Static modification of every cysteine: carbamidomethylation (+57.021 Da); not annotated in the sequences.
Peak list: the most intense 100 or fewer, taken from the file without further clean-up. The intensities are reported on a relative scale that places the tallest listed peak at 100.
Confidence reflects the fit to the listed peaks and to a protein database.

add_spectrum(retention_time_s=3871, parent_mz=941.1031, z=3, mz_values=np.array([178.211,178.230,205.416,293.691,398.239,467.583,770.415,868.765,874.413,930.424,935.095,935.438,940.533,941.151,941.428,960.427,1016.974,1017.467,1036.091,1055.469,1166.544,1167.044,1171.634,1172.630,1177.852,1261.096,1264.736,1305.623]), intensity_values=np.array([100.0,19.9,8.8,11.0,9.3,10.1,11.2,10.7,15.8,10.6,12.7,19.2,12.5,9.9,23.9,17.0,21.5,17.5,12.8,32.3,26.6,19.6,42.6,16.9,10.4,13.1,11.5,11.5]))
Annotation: y8 at 1055.469, y10 at 1305.623, y15 2+ at 960.427, y16 2+ at 1016.974, y18 2+ at 1166.544, y7-H2O at 874.413, precursor-H2O 3+ at 935.095, precursor-H2O 3+ M+1 at 935.438, y16 2+ M+1 at 1017.467, y18 2+ M+1 at 1167.044
Peptide: EATSTGK[+114.0429]LNQENEHIYNLWCSGR
Probability correct: 0.60

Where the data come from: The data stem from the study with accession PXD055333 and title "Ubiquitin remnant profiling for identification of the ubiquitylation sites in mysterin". Sampled organism(s): Homo sapiens. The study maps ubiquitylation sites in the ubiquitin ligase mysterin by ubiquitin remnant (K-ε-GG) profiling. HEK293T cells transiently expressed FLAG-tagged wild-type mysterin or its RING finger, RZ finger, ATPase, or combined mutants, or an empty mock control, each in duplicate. Experimental condition: strain: HEK293T; material: cells; genotype: mysterin RZ finger mutant (H4509A) overexpression; extract: K-ε-GG ubiquitin remnant peptide enrichment. Proteins were digested with trypsin. Note that the data were acquired on Orbitrap Fusion Lumos with HCD fragmentation.